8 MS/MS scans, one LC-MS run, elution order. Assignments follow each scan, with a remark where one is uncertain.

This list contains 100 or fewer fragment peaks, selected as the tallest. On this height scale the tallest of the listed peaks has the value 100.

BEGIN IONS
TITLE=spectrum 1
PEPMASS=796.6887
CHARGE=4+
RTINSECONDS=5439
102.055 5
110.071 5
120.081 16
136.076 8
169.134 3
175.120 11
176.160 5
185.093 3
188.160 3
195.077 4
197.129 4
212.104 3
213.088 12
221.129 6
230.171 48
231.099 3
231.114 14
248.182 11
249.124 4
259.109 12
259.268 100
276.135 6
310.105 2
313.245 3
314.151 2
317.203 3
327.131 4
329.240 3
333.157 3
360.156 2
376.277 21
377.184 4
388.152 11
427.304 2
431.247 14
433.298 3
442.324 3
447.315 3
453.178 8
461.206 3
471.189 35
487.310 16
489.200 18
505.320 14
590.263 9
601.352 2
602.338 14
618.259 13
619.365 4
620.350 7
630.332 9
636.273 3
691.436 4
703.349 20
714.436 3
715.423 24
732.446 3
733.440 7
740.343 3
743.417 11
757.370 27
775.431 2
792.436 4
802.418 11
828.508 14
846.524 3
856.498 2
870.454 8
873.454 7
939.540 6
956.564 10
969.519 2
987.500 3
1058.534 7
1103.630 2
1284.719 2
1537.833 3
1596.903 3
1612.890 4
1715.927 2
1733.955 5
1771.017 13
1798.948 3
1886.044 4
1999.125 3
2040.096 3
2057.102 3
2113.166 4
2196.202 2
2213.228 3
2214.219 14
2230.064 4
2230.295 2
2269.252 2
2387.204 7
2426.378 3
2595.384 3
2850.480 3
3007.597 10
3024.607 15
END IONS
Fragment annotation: {"102.055": "Imm-E", "120.081": "Imm-F", "175.120": "y1", "230.171": "whole tag", "317.203": "b1", "431.247": "b2", "740.343": "b5-NH3", "757.370": "b5", "870.454": "b6", "969.519": "b7", "1284.719": "y8", "1771.017": "y10", "1886.044": "y11", "1999.125": "y12", "2113.166": "y13", "2196.202": "y14-H2O", "2214.219": "y14", "2426.378": "y16"}
Rank 1: (+229.16)-SNPNDLVTNIDK(+229.16)ETEK(+229.16)FFIDR selected as M+1 - near certain, 99%
Modified residues: a TMT 6/10/11-plex tag on the N-terminus, a TMT 6/10/11-plex tag on K12 and a TMT 6/10/11-plex tag on K16
Cleavages seen: 11 of 20
Observed mass: 3182.726 Da (M+1 peak)
Order not fixed by the main ion series: P3-D5, K12-E13, T14-D20

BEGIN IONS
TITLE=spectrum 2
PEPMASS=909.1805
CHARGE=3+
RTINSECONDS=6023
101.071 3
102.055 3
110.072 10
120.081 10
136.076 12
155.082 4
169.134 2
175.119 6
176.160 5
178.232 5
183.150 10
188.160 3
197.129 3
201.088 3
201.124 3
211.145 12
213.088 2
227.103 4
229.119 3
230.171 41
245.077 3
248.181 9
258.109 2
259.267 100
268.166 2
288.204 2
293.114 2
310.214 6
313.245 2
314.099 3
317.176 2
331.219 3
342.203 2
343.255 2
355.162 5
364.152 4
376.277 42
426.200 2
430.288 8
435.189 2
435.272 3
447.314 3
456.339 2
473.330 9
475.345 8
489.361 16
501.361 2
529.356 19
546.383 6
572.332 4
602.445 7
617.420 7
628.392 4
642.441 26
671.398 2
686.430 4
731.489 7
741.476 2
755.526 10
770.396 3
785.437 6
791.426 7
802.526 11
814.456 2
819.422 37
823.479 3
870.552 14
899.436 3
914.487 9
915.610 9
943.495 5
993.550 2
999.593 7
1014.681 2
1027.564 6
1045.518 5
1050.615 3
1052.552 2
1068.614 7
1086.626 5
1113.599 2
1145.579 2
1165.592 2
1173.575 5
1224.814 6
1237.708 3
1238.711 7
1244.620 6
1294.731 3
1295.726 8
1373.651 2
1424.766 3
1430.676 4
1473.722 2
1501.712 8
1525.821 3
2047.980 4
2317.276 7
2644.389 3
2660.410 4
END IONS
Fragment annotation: {"102.055": "Imm-E", "110.072": "Imm-H", "120.081": "Imm-F", "175.119": "y1", "230.171": "whole tag", "268.166": "internal GPL", "288.204": "y2", "331.219": "b1", "342.203": "internal LID", "430.288": "b2", "435.272": "y3", "501.361": "a3", "529.356": "b3", "572.332": "y4", "642.441": "b4", "671.398": "y5", "755.526": "b5", "785.437": "y6", "870.552": "b6", "914.487": "y7", "999.593": "b7", "1027.564": "y8", "1068.614": "b8-H2O", "1086.626": "b8", "1237.708": "y10", "1238.711": "y10 isotope", "1294.731": "y11", "1295.726": "y11 isotope"}
Rank 1: (+229.16)-TVVLIDESLTEGPLIENVHFIR selected as M+2 - near certain, 99%
Modified residues: a TMT 6/10/11-plex tag on the N-terminus
Cleavages seen: 18 of 21
Observed mass: 2724.520 Da (M+2 peak)
Order not fixed by the main ion series: L9-E11, P13-L14

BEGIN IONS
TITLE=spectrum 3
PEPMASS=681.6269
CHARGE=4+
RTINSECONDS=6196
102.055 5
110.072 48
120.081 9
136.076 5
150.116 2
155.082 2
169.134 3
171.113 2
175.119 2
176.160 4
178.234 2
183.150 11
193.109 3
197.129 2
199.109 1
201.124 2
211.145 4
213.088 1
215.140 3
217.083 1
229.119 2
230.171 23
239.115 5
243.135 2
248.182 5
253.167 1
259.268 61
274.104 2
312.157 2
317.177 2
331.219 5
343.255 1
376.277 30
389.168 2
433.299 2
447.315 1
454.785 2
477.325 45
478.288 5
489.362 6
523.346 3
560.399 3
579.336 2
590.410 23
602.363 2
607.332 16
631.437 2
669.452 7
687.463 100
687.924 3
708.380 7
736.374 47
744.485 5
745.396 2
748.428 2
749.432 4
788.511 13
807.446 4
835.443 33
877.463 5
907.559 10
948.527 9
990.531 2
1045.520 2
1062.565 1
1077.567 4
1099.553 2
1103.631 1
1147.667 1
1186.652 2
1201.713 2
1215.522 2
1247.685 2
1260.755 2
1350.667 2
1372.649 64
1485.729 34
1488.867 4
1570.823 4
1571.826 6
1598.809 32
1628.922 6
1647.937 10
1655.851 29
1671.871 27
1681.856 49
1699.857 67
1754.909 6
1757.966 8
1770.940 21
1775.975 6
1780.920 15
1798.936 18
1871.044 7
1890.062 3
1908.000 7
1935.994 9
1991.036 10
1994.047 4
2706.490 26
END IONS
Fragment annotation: {"102.055": "Imm-E", "110.072": "Imm-H", "120.081": "Imm-F", "171.113": "internal TP-CO", "183.150": "internal PL-CO", "197.129": "internal IT-H2O", "199.109": "internal TP", "201.124": "internal TV", "211.145": "internal PL", "215.140": "internal IT", "217.083": "internal ES", "229.119": "internal EV", "230.171": "whole tag", "239.115": "internal HT", "243.135": "internal LE", "331.219": "b1", "376.277": "y1", "477.325": "y2", "478.288": "b2", "579.336": "a3", "590.410": "y3", "607.332": "b3", "669.452": "y4-H2O", "687.463": "y4", "708.380": "a4", "736.374": "b4", "788.511": "y5", "807.446": "a5", "835.443": "b5", "907.559": "y6-H2O", "948.527": "b6", "1077.567": "b7", "1372.649": "b10", "1485.729": "b11", "1488.867": "y11", "1570.823": "a12", "1571.826": "a12 isotope", "1598.809": "b12", "1628.922": "y13-H2O", "1671.871": "a13", "1681.856": "b13-H2O", "1699.857": "b13", "1757.966": "y14-H2O", "1770.940": "a14", "1775.975": "y14", "1780.920": "b14-H2O", "1798.936": "b14", "1871.044": "y15-H2O", "1908.000": "a15", "1935.994": "b15"}
Rank 1: (+229.16)-TFEEVLESADIITVHTPLTK(+229.16) and a sodium ion in place of a proton (+21.982 Da), position not fixed by the fragments - very likely, 90%
Observed mass: 2722.478 Da

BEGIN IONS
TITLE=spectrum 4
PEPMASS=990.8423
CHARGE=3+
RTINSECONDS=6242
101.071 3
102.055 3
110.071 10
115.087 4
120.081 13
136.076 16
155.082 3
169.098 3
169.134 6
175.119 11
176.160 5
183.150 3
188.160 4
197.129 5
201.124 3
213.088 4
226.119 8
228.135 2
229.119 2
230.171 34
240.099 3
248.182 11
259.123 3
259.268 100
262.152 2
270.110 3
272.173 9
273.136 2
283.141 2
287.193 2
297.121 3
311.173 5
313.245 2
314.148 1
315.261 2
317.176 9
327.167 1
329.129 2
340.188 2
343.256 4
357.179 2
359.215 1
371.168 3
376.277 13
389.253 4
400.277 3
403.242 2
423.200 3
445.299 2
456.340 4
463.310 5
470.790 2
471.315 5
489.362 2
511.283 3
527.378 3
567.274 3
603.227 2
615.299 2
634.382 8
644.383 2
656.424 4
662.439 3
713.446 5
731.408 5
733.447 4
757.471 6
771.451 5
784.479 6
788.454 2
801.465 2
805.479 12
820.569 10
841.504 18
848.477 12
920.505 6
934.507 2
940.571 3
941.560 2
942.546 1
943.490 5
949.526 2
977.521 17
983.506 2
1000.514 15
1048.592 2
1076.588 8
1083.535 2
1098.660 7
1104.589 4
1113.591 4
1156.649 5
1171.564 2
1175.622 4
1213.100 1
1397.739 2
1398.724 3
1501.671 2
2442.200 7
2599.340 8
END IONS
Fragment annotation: {"101.071": "Imm-Q", "102.055": "Imm-E", "120.081": "Imm-F", "136.076": "Imm-Y", "175.119": "y1", "230.171": "whole tag", "359.215": "b1", "644.383": "b4", "757.471": "b5", "1076.588": "a8", "1083.535": "y9", "1104.589": "b8", "1175.622": "b9"}
Rank 1: (+229.16)-ELATIMTDAPIEVSVSGLEYQGFNR selected as M+1 - toss-up, 55%; or something unlisted - toss-up, 45%
Observed mass: 2969.505 Da (M+1 peak)

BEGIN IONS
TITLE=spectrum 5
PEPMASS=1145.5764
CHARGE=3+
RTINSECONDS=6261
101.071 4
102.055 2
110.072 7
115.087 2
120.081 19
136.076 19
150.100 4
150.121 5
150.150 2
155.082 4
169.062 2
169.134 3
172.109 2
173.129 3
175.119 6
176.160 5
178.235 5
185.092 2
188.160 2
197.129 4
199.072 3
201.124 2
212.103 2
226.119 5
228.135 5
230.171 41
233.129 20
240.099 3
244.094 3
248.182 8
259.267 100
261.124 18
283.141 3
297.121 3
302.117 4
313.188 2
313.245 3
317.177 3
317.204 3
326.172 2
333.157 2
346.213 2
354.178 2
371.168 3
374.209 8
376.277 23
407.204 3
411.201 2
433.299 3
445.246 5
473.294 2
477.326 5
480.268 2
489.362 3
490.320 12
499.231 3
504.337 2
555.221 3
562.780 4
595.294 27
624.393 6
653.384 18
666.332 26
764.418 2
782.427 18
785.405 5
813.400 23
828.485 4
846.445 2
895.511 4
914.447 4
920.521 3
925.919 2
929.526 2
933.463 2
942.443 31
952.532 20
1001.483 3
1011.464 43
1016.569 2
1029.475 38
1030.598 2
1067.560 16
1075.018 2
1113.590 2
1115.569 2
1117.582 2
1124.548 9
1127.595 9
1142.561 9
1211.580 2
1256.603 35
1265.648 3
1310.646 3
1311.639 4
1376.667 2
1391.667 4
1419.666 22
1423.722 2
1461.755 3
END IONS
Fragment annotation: {"102.055": "Imm-E", "120.081": "Imm-F", "136.076": "Imm-Y", "173.129": "internal SI-CO", "201.124": "internal SI", "228.135": "internal IN", "230.171": "whole tag", "233.129": "internal YP-CO", "244.094": "internal NE", "261.124": "internal YP", "317.204": "b1", "374.209": "internal PYI", "376.277": "y1", "445.246": "internal PYIA", "473.294": "y2-NH3", "480.268": "b2", "490.320": "y2", "595.294": "b3", "653.384": "y3", "666.332": "b4", "764.418": "y4-H2O", "782.427": "y4", "785.405": "a5", "813.400": "b5", "895.511": "y5", "914.447": "a6", "942.443": "b6", "952.532": "y6", "1001.483": "a7", "1011.464": "b7-H2O", "1029.475": "b7", "1067.560": "y7", "1124.548": "b8-H2O", "1142.561": "b8", "1256.603": "b9", "1310.646": "y9", "1311.639": "y9 isotope", "1391.667": "a10", "1419.666": "b10", "1423.722": "y10"}
Rank 1: (+229.16)-SYDAFESINYPYIAFINEDGIEYNK(+229.16) selected as M+1 - near certain, 99%
Modified residues: a TMT 6/10/11-plex tag on the N-terminus and a TMT 6/10/11-plex tag on K25
Cleavages seen: 19 of 24
Observed mass: 3433.707 Da (M+1 peak)
Order not fixed by the main ion series: P11-F15, N17-E18

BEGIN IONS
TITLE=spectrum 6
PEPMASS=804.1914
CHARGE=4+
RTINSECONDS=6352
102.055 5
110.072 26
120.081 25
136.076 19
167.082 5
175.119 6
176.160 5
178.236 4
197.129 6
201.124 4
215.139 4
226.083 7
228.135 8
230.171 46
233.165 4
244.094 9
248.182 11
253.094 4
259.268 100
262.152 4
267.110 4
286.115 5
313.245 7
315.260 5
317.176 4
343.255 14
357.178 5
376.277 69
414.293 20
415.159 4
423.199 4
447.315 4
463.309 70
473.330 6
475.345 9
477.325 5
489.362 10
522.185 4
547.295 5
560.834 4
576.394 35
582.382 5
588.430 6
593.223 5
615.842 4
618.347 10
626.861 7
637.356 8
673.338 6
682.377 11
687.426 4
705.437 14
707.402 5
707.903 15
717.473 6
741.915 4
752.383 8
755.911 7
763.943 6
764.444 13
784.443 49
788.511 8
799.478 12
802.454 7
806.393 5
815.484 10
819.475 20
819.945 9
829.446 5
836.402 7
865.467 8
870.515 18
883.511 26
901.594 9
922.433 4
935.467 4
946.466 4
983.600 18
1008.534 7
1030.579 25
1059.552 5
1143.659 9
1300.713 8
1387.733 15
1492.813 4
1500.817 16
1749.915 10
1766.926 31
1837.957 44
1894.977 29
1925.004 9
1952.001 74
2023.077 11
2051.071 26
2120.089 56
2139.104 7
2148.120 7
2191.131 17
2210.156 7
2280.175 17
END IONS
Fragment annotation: {"102.055": "Imm-E", "110.072": "Imm-H", "120.081": "Imm-F", "201.124": "internal LS", "226.083": "internal NE-H2O", "228.135": "internal LN", "230.171": "whole tag", "244.094": "internal NE", "267.110": "internal HE", "315.260": "a1", "343.255": "b1", "357.178": "internal LNE", "376.277": "y1", "414.293": "b2", "463.309": "y2", "576.394": "y3", "582.382": "b4", "687.426": "y4-H2O", "705.437": "y4", "784.443": "b6", "802.454": "y5-NH3", "819.475": "y5", "883.511": "b7", "1030.579": "b8", "1143.659": "b9", "1387.733": "b11", "1500.817": "b12", "1766.926": "b14", "1837.957": "b15", "1894.977": "b16", "1952.001": "b17", "2023.077": "a18", "2051.071": "b18", "2120.089": "b19-H2O", "2191.131": "b20-H2O", "2280.175": "b21"}
Rank 1: (+229.16)-LAPASDVFIEDLHEAGGVSAALNELSK(+229.16) selected as M+2 - near certain, 99%
Modified residues: a TMT 6/10/11-plex tag on the N-terminus and a TMT 6/10/11-plex tag on K27
Cleavages seen: 20 of 26
Observed mass: 3212.736 Da (M+2 peak)
Order not fixed by the main ion series: P3-A4, S5-D6, E10-D11, H13-E14, S19-A21

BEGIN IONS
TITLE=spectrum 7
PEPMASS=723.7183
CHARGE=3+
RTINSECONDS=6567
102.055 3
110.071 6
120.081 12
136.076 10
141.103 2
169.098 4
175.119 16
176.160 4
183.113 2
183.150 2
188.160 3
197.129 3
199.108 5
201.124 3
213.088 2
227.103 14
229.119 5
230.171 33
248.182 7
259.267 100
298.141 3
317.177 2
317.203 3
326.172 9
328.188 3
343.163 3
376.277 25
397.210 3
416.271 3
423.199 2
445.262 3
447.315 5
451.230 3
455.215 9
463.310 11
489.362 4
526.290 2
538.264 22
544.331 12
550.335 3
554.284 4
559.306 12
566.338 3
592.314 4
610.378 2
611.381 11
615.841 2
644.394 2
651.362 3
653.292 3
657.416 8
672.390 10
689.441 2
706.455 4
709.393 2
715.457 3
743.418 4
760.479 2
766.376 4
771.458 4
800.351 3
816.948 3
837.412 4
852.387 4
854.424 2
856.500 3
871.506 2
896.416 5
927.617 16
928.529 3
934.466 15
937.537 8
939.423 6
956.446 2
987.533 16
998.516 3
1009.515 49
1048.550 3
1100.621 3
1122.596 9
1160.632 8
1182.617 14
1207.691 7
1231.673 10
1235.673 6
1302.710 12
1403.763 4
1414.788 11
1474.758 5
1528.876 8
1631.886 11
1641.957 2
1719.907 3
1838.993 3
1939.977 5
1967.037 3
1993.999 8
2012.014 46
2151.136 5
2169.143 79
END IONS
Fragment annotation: {"102.055": "Imm-E", "120.081": "Imm-F", "175.119": "y1", "230.171": "whole tag", "317.203": "b1", "397.210": "internal PALD", "445.262": "b2", "451.230": "y3", "538.264": "y4", "559.306": "b3", "644.394": "a4", "653.292": "y5", "672.390": "b4", "766.376": "y6", "771.458": "b5", "837.412": "y7", "934.466": "y8", "1009.515": "b7", "1122.596": "b8", "1160.632": "y10", "1207.691": "a9", "1235.673": "b9", "1403.763": "b11", "1631.886": "b13", "2169.143": "prec"}
Rank 1: (+229.16)-SQNIVTDLLPALDSFER, carrying a sodium ion in place of a proton (+21.982 Da) at an undetermined site - very likely, 90%
Observed mass: 2168.133 Da

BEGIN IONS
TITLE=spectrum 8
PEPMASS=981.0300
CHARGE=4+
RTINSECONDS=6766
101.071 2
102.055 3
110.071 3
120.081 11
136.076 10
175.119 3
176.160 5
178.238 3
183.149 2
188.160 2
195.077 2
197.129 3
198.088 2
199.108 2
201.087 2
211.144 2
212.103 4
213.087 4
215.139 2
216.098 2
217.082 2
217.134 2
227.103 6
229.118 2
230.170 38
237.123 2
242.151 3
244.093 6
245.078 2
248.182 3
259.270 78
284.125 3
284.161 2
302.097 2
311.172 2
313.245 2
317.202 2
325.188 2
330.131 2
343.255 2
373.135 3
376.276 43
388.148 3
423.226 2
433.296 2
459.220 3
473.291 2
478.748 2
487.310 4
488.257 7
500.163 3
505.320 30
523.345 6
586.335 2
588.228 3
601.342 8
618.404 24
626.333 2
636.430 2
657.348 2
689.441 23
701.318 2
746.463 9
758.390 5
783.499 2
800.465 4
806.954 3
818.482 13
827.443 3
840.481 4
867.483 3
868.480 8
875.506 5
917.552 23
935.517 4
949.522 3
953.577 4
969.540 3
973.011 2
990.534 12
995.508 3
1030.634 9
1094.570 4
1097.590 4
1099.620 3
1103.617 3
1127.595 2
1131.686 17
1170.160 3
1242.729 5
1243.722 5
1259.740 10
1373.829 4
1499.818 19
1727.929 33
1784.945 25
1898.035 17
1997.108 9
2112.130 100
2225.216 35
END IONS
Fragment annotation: {"102.055": "Imm-E", "136.076": "Imm-Y", "183.149": "internal LP-CO", "198.088": "internal NT-H2O", "199.108": "internal PE-CO", "211.144": "internal LP", "216.098": "internal NT", "217.082": "internal DE-CO", "227.103": "internal PE", "229.118": "internal LD", "230.170": "whole tag", "242.151": "internal GAL", "245.078": "internal DE", "302.097": "internal DEG", "373.135": "internal DEGA", "376.276": "y1", "487.310": "y2-H2O", "488.257": "b2", "505.320": "y2", "601.342": "b3", "618.404": "y3", "689.441": "y4", "746.463": "y5", "806.954": "b9 2+", "827.443": "b5", "875.506": "y6", "949.522": "b12 2+", "990.534": "y7", "1103.617": "y8", "1499.818": "b8", "1727.929": "b10", "1784.945": "b11", "1898.035": "b12", "1997.108": "b13", "2112.130": "b14", "2225.216": "b15"}
Rank 1: (+229.16)-EELPEEWK(+229.16)LDGLVDLINTTYLDEGALEK(+229.16) selected as M+1 - toss-up, 60%; or (+229.16)-EELPEEWK(+229.16)LDGLVDLIN(+0.98)TTYLDEGALEK(+229.16) - toss-up, 40%
Observed mass: 3920.091 Da (M+1 peak)

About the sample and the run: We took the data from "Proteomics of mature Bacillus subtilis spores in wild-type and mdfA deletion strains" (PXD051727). Organism: Bacillus subtilis PY79. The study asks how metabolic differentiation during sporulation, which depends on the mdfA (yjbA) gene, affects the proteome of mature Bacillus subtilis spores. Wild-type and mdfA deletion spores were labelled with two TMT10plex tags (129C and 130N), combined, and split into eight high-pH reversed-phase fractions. Recorded for this sample: strain: PY79; material: mature spores; extract: high pH reversed-phase peptide fraction; fraction: 4. Digest: trypsin. Instrument of acquisition: Orbitrap Fusion.